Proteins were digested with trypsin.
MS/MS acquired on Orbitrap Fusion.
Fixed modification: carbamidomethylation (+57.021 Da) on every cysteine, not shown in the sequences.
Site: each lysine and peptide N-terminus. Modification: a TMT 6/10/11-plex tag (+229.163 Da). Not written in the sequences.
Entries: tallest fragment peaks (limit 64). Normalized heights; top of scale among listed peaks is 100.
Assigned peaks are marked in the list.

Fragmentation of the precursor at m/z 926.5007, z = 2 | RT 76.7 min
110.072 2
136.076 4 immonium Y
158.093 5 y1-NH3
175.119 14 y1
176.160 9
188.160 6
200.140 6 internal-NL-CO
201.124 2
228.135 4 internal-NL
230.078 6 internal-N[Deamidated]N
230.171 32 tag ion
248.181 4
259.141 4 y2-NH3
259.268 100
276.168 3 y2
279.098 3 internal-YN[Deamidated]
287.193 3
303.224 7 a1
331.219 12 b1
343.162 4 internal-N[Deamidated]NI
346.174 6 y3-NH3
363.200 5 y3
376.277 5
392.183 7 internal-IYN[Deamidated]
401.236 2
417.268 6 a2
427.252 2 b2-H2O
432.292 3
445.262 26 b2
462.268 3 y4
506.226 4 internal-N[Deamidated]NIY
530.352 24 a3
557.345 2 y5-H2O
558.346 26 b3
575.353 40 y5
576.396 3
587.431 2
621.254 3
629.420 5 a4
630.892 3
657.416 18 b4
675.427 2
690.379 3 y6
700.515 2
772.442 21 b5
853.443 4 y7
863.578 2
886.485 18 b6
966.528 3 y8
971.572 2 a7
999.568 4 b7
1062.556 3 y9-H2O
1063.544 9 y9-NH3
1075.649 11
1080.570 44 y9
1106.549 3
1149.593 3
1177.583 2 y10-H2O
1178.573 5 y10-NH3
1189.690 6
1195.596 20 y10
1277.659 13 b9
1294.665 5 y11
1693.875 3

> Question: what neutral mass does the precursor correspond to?
1850.987 Da, calculated as (m/z − 1.00728) × 2.

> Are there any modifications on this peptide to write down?
The answer is yes: deamidation on N5 and deamidation on N9.

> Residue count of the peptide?
It contains 14 residues.

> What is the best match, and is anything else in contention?
TNLVN[Deamidated]NIYN[Deamidated]LVSTR [very strong, 99%]

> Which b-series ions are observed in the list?
b1, b2, b3, b4, b5, b6, b7 and b9.

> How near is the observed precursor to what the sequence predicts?
Calculated m/z 926.5043 implies an error of -3.9 ppm.

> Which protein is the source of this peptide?
Spore protein YdhD not involved in spore germination (B4122_0772, A0AAP1H9E0), residues 189 to 202.